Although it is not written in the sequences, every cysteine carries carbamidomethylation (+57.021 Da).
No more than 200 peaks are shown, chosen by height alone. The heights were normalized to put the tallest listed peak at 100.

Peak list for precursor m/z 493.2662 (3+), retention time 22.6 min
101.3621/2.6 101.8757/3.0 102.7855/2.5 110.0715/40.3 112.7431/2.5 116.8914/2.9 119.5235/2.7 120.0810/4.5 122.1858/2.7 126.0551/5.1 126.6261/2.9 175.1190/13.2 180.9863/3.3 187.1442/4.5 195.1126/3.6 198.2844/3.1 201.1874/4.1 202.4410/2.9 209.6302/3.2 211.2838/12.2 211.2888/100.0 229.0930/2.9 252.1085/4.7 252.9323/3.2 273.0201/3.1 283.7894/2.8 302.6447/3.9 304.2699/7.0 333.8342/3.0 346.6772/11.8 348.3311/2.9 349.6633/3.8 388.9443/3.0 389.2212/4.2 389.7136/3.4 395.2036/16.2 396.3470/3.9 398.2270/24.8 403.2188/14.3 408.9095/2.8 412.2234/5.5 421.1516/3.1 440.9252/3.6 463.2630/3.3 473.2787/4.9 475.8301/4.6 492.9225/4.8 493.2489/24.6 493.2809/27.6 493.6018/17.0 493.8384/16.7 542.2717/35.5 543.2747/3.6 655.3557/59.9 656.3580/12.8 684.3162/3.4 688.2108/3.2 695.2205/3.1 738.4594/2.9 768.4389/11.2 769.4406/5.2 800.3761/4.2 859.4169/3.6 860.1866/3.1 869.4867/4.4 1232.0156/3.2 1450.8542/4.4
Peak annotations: 110.0715 Imm-H | 120.0810 Imm-F | 175.1190 y1 | 252.1085 b2 | 346.6772 b6-18^2+ | 395.2036 y3 | 403.2188 b7-18^2+ | 412.2234 b7^2+ | 542.2717 y4 | 543.2747 y4 isotope | 655.3557 y5 | 656.3580 y5 isotope | 768.4389 y6 | 769.4406 y6 isotope | 869.4867 y7
Plausible peptides: {"HNKTQTILFYGR": "fairly high"}
Formula: C67H104N20O18
Error: -4.7 ppm
Matched intensity: 39%
Cleavages seen: 7 of 11
Organism: Homo sapiens

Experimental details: The specimen is from Homo sapiens. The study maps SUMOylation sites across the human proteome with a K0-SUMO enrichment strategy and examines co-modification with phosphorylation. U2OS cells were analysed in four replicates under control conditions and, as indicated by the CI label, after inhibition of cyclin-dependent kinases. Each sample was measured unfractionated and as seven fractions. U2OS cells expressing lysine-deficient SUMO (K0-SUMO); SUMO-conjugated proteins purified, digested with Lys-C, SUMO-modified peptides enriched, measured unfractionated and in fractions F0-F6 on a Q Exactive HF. Sample details: strain: U2OS; material: cells; extract: SUMO-modified peptides enriched; method: Q Exactive HF, fractionated; fraction: fraction 6. Fragmentation | HCD.